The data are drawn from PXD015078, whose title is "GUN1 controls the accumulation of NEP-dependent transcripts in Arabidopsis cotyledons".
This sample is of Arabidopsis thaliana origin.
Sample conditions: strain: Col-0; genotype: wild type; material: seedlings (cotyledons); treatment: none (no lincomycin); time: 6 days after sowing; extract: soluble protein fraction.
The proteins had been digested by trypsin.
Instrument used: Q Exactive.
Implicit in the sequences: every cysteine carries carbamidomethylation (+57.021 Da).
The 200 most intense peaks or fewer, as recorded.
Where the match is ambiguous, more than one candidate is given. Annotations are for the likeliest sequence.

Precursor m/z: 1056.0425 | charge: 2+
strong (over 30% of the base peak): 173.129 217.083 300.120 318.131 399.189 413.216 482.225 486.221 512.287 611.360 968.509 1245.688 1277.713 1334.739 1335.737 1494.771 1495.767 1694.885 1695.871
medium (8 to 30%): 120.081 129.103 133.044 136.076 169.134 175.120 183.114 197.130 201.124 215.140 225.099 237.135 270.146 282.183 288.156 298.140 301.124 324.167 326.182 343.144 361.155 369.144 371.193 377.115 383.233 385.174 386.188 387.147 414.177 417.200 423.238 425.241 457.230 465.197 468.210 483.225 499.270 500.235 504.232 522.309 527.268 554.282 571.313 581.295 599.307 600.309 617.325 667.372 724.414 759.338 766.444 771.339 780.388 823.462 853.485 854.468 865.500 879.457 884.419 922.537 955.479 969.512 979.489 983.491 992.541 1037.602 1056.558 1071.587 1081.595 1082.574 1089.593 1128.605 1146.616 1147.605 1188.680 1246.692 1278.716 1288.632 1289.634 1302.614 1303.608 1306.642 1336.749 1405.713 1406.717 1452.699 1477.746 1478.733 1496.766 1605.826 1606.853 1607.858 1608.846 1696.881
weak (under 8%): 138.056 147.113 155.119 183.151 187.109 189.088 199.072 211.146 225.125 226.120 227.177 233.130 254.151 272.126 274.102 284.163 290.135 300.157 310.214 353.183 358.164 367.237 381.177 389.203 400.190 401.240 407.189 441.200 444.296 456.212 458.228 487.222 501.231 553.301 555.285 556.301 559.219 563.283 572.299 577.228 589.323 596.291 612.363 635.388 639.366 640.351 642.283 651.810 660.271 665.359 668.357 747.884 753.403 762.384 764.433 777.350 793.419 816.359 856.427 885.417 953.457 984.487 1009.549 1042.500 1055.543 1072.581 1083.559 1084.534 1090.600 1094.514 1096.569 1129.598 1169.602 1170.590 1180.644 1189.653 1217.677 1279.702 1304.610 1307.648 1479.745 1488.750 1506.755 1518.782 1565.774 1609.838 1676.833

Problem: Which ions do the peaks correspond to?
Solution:
y3+ +HVA	326.182
y4+ +S	413.216
y5+ +V	512.287
y6+ +V	611.360
y8+ +EI	853.485
y9+ +D	968.509
y10+ +I	1081.595
y12+ +PV	1277.713
y12++	639.366
y13+ +G	1334.739
y14+ +C	1494.771
y14++	747.884
y15+ +L	1607.858
y16+ +S	1694.885
b2+ +TD	217.083
b3+ +T	318.131
b4+ +V	417.200
b5+ +S	504.232
b7+ +LC	777.350
b2-H2O+	199.072
b3-H2O+	300.120
b4-H2O+	399.189
b5-H2O+	486.221
b6-H2O+	599.307
b7-H2O+	759.338
b8-H2O+	816.359
a2+	189.088
a3+	290.135
a4+	389.203
internal PV-CO	169.134
internal TV-CO	173.129
internal TV-H2O	183.114
internal VS	187.109
internal PV	197.130
internal TV	201.124
internal SH	225.099
internal HV	237.135
internal GPV	254.151
internal TVS-H2O	270.146
internal TVS	288.156
internal PVI	310.214
internal VSH	324.167
internal SLC-H2O	343.144
internal IDE	358.164
internal SLC	361.155
internal GPVI	367.237
internal TVSL	401.240
internal VVSH	423.238
internal PVID	425.241
internal VIDE	457.230
internal PVIDE	554.282
internal PVIDEI	667.372
imm. C(cam)	133.044
b3-H2O+ isotope	301.124
b4-H2O+ isotope	400.190
b5-H2O+ isotope	487.222
internal PVIDE isotope	555.285
b6-H2O+ isotope	600.309
y6+ isotope	612.363
y9+ isotope	969.512
y12+ isotope	1278.716
y13+ isotope	1335.737
y13+ 2nd isotope	1336.749
y14+ isotope	1495.767
y14+ 2nd isotope	1496.766

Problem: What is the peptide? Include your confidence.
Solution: TDTVSLCGPVIDEIVVSHVA
Confidence: firm, 99%

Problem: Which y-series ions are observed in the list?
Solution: y3, y4, y5, y6, y8, y9, y10, y12, y13, y14, y15 and y16.